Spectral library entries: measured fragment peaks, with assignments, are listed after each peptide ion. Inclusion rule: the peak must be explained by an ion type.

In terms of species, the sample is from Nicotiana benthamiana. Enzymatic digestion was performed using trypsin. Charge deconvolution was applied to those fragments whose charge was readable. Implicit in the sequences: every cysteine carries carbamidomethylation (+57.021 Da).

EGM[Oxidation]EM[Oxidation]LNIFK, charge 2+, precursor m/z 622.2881
102.055 (11) a1
120.081 (37) immonium F
129.102 (47) y1-H2O
130.086 (35) y1-NH3
147.113 (74) y1
159.076 (2) a2
169.061 (6) b2-H2O
187.071 (6) b2
200.139 (5) internal LN-CO
228.134 (11) internal LN
259.075 (4) internal M[Oxidation]E-H2O
270.108 (4) b3-CH4SO
276.171 (9) y2-H2O
277.085 (12) internal M[Oxidation]E
294.181 (100) y2
316.096 (73) b3-H2O
334.106 (7) b3
341.219 (4) internal LNI
375.170 (4) internal M[Oxidation]LN
407.265 (25) y3
424.121 (5) internal M[Oxidation]EM[Oxidation]
445.139 (36) b4-H2O
488.255 (3) internal M[Oxidation]LNI
504.282 (5) y4-NH3
521.309 (38) y4
592.174 (43) b5-H2O
634.393 (48) y5
705.259 (4) b6-H2O
717.430 (12) y6-CH4SO
781.428 (28) y6
819.303 (3) b7-H2O
846.473 (21) y7-CH4SO
892.460 (9) y7-H2O
910.471 (33) y7
932.385 (12) b8-H2O
993.508 (10) y8-CH4SO
1057.508 (4) y8
Chance of being right: 99%

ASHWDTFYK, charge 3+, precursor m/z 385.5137
101.108 (3) immonium K
110.072 (38) immonium H
120.081 (81) immonium F
129.102 (58) y1-H2O
130.086 (40) y1-NH3
131.082 (7) a2
136.076 (59) immonium Y
147.113 (73) y1
159.076 (3) b2
159.092 (19) immonium W
197.103 (13) internal SH-CO
207.088 (7) internal SH-H2O
221.128 (9) internal TF-CO
225.098 (100) internal SH
229.126 (3) y3(2+)
249.123 (6) internal TF
278.125 (8) b3-H2O
292.165 (11) y2-H2O
296.135 (18) b3
296.150 (4) internal HW-CO
302.113 (3) internal WD
310.176 (76) y2
324.145 (6) internal HW
393.168 (2) internal SHW-H2O
403.161 (3) internal WDT
411.178 (17) internal SHW
439.172 (9) internal HWD
454.220 (5) a4
457.244 (37) y3
482.215 (7) b4
526.205 (21) internal SHWD
540.282 (3) y4-H2O
558.292 (29) y4
579.231 (3) b5-H2O
597.242 (31) b5
655.308 (3) y5-H2O
670.294 (7) a6
673.319 (17) y5
680.279 (12) b6-H2O
698.289 (12) b6
841.388 (13) y6-H2O
859.398 (62) y6
978.447 (3) y7-H2O
996.457 (13) y7
1065.478 (8) y8-H2O
1083.490 (30) y8
Chance of being right: 99%

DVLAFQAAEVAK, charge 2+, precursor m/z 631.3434
101.071 (3) immonium Q
102.055 (2) immonium E
120.081 (18) immonium F
129.102 (15) y1-H2O
130.086 (6) y1-NH3
143.082 (1) internal AA
147.113 (11) y1
157.134 (11) internal LA-CO
185.128 (12) internal LA
185.165 (2) internal VL-CO
187.108 (89) a2
191.118 (4) internal AF-CO
200.103 (2) internal QA
200.139 (2) y2-H2O
201.087 (2) internal AE
201.124 (3) y2-NH3
213.160 (2) internal VL
215.103 (100) b2
218.150 (11) y2
219.113 (3) internal AF
229.118 (1) internal EV
272.124 (4) internal AAE
276.134 (10) internal FQ
300.155 (3) internal AEV
310.176 (2) b3-H2O
317.218 (11) y3
328.187 (55) b3
332.197 (2) internal LAF
347.171 (6) internal AFQ
371.193 (4) internal AAEV
371.229 (1) a4
399.224 (19) b4
400.182 (3) internal QAAE
418.209 (5) internal AFQA
428.250 (2) y4-H2O
446.261 (9) y4
460.253 (2) internal LAFQ
517.298 (17) y5
546.292 (2) b5
588.335 (37) y6
698.383 (4) y7-H2O
699.368 (15) y7-NH3
716.394 (31) y7
845.449 (3) y8-H2O
846.434 (2) y8-NH3
863.462 (78) y8
934.500 (62) y9
Chance of being right: 99%

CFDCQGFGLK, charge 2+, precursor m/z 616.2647
101.071 (3) immonium Q
120.081 (23) immonium F
129.102 (16) y1-H2O
130.086 (12) y1-NH3
133.043 (28) a1
143.118 (2) internal GL-CO
147.113 (22) y1
171.113 (2) internal GL
205.097 (1) internal GF
260.197 (6) y2
280.111 (100) a2
289.096 (2) internal CQ
308.106 (12) b2
317.218 (20) y3
346.118 (1) internal CQG
375.202 (2) internal GFGL
404.121 (3) internal DCQ
423.133 (17) b3
461.144 (2) internal DCQG
464.287 (8) y4
521.308 (24) y5
583.164 (2) b4
632.340 (10) y6-NH3
649.367 (8) y6
751.217 (2) b6-NH3
792.372 (2) y7-NH3
809.398 (28) y7
906.411 (3) y8-H2O
907.400 (4) y8-NH3
924.425 (81) y8
1071.493 (14) y9
Chance of being right: 99%